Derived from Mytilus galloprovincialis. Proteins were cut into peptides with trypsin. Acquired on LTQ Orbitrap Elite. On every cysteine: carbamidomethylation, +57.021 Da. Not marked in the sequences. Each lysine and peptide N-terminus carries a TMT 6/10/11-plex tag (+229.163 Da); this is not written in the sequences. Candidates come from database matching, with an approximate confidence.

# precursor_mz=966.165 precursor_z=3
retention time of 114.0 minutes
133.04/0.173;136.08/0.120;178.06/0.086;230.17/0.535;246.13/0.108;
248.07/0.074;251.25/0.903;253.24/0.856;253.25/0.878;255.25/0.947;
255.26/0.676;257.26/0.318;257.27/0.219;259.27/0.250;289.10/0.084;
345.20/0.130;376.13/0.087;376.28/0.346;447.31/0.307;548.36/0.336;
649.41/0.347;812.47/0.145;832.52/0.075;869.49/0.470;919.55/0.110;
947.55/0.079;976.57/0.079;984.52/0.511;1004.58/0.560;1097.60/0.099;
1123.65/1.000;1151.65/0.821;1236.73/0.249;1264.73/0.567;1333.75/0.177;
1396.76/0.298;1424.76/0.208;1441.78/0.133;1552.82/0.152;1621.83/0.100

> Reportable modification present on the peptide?
Yes, as follows: deamidation on N14.

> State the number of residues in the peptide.
Residues: 20.

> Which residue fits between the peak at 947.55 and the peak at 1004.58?
The gap is 57.03, which matches glycine (G), residue mass 57.02.

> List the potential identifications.
DKGTSGFLCQSCLN[Deamidated]GYTTAK (high)

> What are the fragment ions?
- 133.04: Imm-C(cam)
- 136.08: Imm-Y
- 230.17: whole tag
- 345.20: b(1)
- 376.13: int. CQS
- 376.28: y(1)
- 447.31: y(2)
- 548.36: y(3)
- 649.41: y(4)
- 812.47: y(5)
- 869.49: y(6)
- 947.55: b(5)
- 984.52: y(7)
- 1004.58: b(6)
- 1097.60: y(8)
- 1123.65: a(7)
- 1151.65: b(7)
- 1236.73: a(8)
- 1264.73: b(8)
- 1396.76: a(9)
- 1424.76: b(9)
- 1552.82: b(10)
- 1621.83: b(11)-H2O

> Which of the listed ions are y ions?
y1, y2, y3, y4, y5, y6, y7 and y8.